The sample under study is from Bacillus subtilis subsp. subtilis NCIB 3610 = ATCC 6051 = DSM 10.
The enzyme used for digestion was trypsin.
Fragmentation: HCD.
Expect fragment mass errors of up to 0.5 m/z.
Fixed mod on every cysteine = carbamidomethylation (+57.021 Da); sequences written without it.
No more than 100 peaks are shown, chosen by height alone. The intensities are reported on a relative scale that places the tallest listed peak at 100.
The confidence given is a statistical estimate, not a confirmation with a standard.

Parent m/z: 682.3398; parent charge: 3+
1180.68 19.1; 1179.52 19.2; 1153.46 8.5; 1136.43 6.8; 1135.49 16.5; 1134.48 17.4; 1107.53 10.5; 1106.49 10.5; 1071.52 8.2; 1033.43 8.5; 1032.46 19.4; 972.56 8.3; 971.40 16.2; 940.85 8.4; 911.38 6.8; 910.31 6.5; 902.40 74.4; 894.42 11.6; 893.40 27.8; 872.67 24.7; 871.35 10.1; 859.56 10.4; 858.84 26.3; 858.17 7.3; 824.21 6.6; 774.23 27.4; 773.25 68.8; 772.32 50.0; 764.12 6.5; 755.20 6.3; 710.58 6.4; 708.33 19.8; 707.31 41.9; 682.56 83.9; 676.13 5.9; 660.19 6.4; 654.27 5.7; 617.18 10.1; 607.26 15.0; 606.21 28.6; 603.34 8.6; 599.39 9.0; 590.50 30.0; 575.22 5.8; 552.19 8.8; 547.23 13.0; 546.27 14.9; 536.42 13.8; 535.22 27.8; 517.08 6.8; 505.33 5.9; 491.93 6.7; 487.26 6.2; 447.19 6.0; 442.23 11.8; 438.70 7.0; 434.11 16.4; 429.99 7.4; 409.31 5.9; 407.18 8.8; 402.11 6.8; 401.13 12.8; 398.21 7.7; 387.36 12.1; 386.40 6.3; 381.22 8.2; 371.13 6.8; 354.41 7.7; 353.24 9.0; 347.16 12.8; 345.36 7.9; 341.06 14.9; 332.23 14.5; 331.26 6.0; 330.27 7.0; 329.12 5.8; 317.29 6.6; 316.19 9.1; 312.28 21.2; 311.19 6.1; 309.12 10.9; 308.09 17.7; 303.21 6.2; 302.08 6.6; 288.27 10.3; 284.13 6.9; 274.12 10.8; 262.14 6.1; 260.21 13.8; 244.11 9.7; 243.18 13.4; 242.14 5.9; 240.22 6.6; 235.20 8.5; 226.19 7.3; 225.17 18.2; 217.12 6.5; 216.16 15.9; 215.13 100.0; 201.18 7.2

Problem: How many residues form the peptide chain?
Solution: Peptide length = 18 residues.

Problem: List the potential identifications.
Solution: {"EISPGRYEGYWTATSSIK": "very high, 99%"}

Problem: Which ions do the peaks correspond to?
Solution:
m/z 215.13: a2
m/z 902.40: y16++
m/z 772.32: y13-H2O++
m/z 707.31: y7
m/z 606.21: y6
m/z 535.22: y5
m/z 893.40: y8
m/z 858.84: y15++
m/z 708.33: y7 13C
m/z 1134.48: b10-H2O
m/z 434.11: y4
m/z 971.40: b9-H2O
m/z 607.26: y6 13C
m/z 260.21: y2
m/z 347.16: y3
m/z 894.42: y8 13C
m/z 940.85: b17-H2O++
m/z 972.56: b9-H2O 13C
m/z 302.08: a3
m/z 447.19: y8++
m/z 242.14: y2-H2O
m/z 329.12: y3-H2O

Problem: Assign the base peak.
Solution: Peak at m/z 215.13, assigned a2: the first 2 residues (EI), charge 1+, minus CO.

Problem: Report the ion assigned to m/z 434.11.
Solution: The ion at m/z 434.11 is y4, corresponding to the last 4 residues (SSIK), charge 1+.